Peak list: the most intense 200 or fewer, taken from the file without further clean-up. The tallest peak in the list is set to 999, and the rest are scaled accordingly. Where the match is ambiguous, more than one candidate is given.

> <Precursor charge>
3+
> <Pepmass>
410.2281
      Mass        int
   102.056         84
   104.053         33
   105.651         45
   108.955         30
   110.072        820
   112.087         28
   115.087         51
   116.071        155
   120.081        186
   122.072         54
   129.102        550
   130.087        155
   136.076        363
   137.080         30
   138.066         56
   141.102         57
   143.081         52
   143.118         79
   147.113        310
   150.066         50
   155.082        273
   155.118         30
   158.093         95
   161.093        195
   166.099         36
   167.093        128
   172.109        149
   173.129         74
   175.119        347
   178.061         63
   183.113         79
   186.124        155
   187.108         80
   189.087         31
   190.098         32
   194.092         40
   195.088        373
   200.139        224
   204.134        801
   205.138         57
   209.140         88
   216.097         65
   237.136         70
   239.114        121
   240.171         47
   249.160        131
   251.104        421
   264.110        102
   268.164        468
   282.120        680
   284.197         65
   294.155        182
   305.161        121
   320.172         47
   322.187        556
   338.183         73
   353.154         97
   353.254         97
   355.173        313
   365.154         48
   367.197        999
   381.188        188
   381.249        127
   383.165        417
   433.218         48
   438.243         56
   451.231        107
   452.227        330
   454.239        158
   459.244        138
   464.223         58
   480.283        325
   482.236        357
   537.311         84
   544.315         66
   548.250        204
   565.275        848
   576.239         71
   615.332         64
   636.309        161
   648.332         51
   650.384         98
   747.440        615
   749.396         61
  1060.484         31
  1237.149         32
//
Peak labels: y1 at 147.113; y2 at 204.134; y3 at 367.197; y4 at 480.283; y6 at 650.384; y7 at 747.440; b2 at 189.087; b4 at 383.165; b5 at 482.236; b7 at 636.309; b8 at 749.396; y1-H2O at 129.102; y1-NH3 at 130.087; y2-H2O at 186.124; y2-NH3 at 187.108; b4-H2O at 365.154; b5-H2O at 464.223; a2 at 161.093; a4 at 355.173; a5 at 454.239; int(SGH-H2O) at 264.110; int(PGI) at 268.164; int(SGH) at 282.120; int(GII) at 284.197; int(GHV) at 294.155; int(SGHV) at 381.188; int(PGII) at 381.249; int(PGIIY) at 544.315; immonium H at 110.072; immonium Y at 136.076; immonium Y+i at 137.080; y2+i at 205.138
Assignment: TSGHVPGIIYGK
Conf.: 99%
Elemental formula: C56H89N15O16 | Mass error: +1.1 ppm | Matched intensity: 57% | Cleavages seen: 9 of 11 | Source protein: General stress protein Ctc (ctc, P14194) | Precursor neutral mass: 1227.662 Da | Order not shown by the fragments: T1-S2, G3-H4

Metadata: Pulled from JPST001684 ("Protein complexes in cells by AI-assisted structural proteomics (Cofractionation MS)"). The material is from Bacillus subtilis subsp. subtilis str. 168. Recorded for this sample: strain: 168. Protease: trypsin. Acquisition was done on Q Exactive.